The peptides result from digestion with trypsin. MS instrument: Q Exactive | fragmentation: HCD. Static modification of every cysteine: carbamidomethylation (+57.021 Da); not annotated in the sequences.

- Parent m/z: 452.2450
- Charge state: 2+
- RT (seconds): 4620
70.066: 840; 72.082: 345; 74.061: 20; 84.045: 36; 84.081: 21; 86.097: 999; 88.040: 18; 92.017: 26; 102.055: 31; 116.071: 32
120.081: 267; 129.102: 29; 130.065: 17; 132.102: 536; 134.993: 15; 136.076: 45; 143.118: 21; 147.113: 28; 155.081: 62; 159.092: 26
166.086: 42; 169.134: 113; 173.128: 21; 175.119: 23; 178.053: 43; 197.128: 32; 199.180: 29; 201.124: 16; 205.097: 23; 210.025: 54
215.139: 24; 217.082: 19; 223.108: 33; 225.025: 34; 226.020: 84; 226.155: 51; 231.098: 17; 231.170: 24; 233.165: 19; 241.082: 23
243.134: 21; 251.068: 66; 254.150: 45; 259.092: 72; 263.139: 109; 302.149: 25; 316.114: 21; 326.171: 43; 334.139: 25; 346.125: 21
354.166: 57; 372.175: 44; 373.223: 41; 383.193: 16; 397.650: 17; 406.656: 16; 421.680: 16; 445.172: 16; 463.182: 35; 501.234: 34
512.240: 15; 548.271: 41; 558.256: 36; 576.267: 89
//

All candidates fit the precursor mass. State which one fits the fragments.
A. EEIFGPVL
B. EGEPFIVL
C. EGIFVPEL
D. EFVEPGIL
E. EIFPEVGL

A
The counts of b and y ions that match are 5 for A, 3 for B, 1 for C, 1 for D and 2 for E.

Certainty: 95%
Peak labels: y1 132.10 | y2 231.17 | b2 259.09 | b3 372.18 | b5 576.27 | b2-H2O 241.08 | b3-H2O 354.17 | b4-H2O 501.23 | b5-H2O 558.26 | a1 102.06 | a2 231.10 | a5 548.27 | internal GP 155.08 | internal PV-CO 169.13 | internal PV 197.13 | internal FG 205.10 | internal EI-CO 215.14 | internal EI 243.13 | internal GPV 254.15 | internal FGP 302.15 | P immonium 70.07 | V immonium 72.08 | E-H2O immonium 84.05 | L/I immonium 86.10 | F immonium 120.08